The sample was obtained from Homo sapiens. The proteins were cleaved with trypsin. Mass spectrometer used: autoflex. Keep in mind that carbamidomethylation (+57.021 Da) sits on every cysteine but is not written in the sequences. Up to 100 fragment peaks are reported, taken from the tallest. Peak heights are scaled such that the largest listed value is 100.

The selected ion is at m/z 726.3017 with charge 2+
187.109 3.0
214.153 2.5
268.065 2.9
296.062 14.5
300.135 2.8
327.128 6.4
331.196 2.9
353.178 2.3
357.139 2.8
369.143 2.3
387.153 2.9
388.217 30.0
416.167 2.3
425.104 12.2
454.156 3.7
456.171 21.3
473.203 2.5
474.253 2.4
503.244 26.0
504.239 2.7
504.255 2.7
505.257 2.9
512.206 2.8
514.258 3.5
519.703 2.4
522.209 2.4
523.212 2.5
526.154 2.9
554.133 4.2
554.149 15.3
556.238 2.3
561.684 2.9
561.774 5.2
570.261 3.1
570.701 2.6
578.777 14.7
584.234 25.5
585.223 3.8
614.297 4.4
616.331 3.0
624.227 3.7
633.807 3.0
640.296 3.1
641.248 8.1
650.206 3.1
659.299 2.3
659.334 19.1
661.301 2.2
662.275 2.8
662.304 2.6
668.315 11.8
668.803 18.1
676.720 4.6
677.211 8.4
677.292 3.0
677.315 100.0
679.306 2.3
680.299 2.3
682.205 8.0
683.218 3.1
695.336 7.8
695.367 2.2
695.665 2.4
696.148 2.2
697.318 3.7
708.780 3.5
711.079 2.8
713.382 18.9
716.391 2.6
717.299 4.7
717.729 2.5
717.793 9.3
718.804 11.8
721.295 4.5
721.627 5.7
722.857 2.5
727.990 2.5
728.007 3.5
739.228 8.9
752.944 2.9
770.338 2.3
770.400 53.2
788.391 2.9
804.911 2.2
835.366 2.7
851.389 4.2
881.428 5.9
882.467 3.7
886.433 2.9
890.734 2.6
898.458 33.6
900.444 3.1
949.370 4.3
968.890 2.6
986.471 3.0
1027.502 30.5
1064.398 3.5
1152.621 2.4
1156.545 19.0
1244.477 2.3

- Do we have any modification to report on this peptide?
  Yes, the following: phosphorylation on S1.

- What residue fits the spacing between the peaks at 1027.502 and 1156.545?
  The separation is 129.043, consistent with glutamate (E) at residue mass 129.043.

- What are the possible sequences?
  S(+79.97)GAEEQGPIDGPSK, probability 99%

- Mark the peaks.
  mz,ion
677.315,prec-H3PO4^2
770.400,y8
898.458,y9
1027.502,y10
388.217,y4
503.244,y5
584.234,b6-H3PO4
456.171,b5-H3PO4
1156.545,y11
713.382,y7
554.149,b5
578.777,y11^2
296.062,b3
425.104,b4
717.793,prec-NH3^2
739.228,b7
641.248,b7-H3PO4
682.205,b6
327.128,b4-H3PO4
881.428,y9-NH3
717.299,prec-H2O^2
614.297,y12^2
949.370,b9
851.389,b9-H3PO4
1064.398,b10
514.258,y10^2
570.261,y11-NH3^2
616.331,y6
633.807,y13-H2O^2
387.153,int. EEQ
526.154,a5
268.065,a3
331.196,y3
505.257,y10-H2O^2
357.139,int. DGPS
695.367,y7-H2O

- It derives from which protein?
  Trans-Golgi network integral membrane protein 2 (TGOLN2, O43493), residues 224 to 237.

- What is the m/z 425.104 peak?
  What appears at m/z 425.104 is b4, namely the first 4 residues (SGAE), charge 1+.

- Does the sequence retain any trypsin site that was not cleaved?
  Count: 0.